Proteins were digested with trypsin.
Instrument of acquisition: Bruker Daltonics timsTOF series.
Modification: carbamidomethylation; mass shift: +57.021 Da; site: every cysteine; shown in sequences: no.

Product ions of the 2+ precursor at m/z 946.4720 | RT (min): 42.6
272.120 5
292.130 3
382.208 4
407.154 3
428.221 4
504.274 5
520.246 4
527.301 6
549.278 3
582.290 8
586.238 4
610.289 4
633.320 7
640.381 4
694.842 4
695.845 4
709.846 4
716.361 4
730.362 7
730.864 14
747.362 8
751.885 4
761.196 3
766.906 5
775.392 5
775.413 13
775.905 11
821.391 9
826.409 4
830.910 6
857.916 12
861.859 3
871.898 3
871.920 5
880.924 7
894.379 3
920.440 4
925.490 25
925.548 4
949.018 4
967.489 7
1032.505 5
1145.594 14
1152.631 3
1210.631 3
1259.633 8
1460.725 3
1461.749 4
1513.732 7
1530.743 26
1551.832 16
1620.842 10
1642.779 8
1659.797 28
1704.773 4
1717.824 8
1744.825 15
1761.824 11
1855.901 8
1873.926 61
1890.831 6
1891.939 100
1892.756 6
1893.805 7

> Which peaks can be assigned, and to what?
504.274	y5
747.362	y7 +NE
292.130	b2 +YQ
407.154	b3 +D
520.246	b4 +L
633.320	b5 +I
1032.505	b8 +RNE
1145.594	b9 +L
1259.633	b10 +N
694.842	b11^2+ +E
730.362	b12^2+ +A
1530.743	b13 +A
1659.797	b14 +E
880.924	b15^2+ +T
1513.732	b13-17
1642.779	b14-17
821.391	b14-18^2+
871.920	b15-18^2+
1891.939	p

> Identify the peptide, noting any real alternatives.
YQDLIRNELNEAAETL, 0.99

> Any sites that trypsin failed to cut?
1: after R6.

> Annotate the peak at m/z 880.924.
For m/z 880.924, the assignment is b15^2+: the first 15 residues (YQDLIRNELNEAAET), charge 2+.

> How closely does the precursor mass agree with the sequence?
With a calculated m/z of 946.4734, the error comes to -1.5 ppm.

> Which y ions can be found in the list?
y5 and y7.